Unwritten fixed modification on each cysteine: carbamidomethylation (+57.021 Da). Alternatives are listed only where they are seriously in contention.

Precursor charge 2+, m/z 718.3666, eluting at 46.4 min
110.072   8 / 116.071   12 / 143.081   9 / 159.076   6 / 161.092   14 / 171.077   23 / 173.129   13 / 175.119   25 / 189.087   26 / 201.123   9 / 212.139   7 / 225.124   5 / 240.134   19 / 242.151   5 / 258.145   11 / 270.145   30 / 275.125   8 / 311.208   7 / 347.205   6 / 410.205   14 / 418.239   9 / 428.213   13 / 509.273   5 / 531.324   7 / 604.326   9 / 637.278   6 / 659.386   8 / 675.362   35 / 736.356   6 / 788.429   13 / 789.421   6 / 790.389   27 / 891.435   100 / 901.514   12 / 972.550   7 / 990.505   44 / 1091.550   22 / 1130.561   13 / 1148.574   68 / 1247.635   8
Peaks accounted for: {"internal-GT": 159.076, "a2+": 161.092, "b2-H2O+": 171.077, "internal-TV-CO": 173.129, "y1+": 175.119, "b2+": 189.087, "internal-TV": 201.123, "internal-TVG-H2O": 240.134, "internal-TVG": 258.145, "b3-H2O+": 270.145, "b5-H2O+": 428.213, "y5+": 604.326, "y6+": 675.362, "y7+": 790.389, "y8+": 891.435, "y9+": 990.505, "y10+": 1091.550, "y11-H2O+": 1130.561, "y11+": 1148.574, "y12+": 1247.635}
Proposed peptide: STVGTVTDANAMLR
Conf.: firm
Other candidates: none
Monoisotopic mass: 1434.7137 Da | Mass error: +3.5 ppm | Intensity explained: 76% | Cleavages seen: 9 of 13 | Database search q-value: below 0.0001
Apparently also in the isolation window: HHQAYVTGANTALEQLATAR [z=3] - b2+ 275.125, y3+ 347.205, y4+ 418.239, y5+ 531.324, y6+ 659.386, b6+ 736.356, y7+ 788.429, y8+ 901.514, y9+ 972.550

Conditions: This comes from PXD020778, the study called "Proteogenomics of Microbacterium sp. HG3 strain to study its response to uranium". Species of origin: Microbacterium sp. Sample details: strain: HG3. Digest: trypsin. The mass spectrometer was Q Exactive HF.